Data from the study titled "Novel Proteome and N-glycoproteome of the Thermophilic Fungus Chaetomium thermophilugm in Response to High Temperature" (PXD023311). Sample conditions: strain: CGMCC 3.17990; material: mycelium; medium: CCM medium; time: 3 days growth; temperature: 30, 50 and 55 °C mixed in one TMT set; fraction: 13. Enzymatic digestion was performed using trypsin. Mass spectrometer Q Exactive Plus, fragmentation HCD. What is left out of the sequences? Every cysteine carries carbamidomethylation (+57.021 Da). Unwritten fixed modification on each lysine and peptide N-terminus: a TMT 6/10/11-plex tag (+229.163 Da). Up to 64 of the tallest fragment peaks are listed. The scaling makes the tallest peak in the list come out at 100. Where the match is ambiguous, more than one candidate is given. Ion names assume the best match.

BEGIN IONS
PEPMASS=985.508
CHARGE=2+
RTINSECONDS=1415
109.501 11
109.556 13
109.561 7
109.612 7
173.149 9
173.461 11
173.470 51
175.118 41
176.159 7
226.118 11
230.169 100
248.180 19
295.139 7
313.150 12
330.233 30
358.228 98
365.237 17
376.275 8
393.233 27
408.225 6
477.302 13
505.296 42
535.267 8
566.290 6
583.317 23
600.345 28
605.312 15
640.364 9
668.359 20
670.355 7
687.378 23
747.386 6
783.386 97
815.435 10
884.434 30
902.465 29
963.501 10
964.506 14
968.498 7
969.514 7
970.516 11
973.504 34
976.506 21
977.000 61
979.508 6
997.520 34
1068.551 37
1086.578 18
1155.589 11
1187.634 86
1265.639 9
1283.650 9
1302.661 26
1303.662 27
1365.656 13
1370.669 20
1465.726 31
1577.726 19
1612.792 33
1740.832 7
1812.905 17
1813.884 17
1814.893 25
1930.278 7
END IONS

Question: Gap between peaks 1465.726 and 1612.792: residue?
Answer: Observed 147.066, residue mass 147.068, matched to phenylalanine (F).

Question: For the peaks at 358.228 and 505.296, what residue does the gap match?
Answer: They sit 147.068 apart, and that matches phenylalanine (F) (residue mass 147.068).

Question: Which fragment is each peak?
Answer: y1 175.118 | y5 600.345 | y6 687.378 | y7 815.435 | y7++ 408.225 | y8 902.465 | y9 973.504 | y10 1086.578 | y11 1187.634 | y12 1302.661 | y13 1465.726 | y14 1612.792 | b1 358.228 | b2 505.296 | b3 668.359 | b4 783.386 | b5 884.434 | b6 997.520 | b7 1068.551 | b8 1155.589 | b9 1283.650 | b10 1370.669 | y5-NH3 583.317 | y6-NH3 670.355 | b6-H2O 979.508 | b9-H2O 1265.639 | a1 330.233 | a2 477.302 | a3 640.364 | precursor-H2O++ 976.506 | precursor-NH3++ 977.000 | internal PQ 226.118 | internal QSP-H2O 295.139 | internal QSP 313.150 | intact tag 230.169 | y12 13C 1303.662

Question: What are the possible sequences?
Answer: QFYDTLASQSPQSIR
Probability: 0.99

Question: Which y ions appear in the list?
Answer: y1, y5, y6, y7, y8, y9, y10, y11, y12, y13 and y14.

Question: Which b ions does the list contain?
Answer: b1, b2, b3, b4, b5, b6, b7, b8, b9 and b10.

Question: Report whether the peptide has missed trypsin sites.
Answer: Missed cleavages: none.

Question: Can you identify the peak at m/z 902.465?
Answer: The ion observed at m/z 902.465 is y8. It represents the last 8 residues (SQSPQSIR), charge 1+.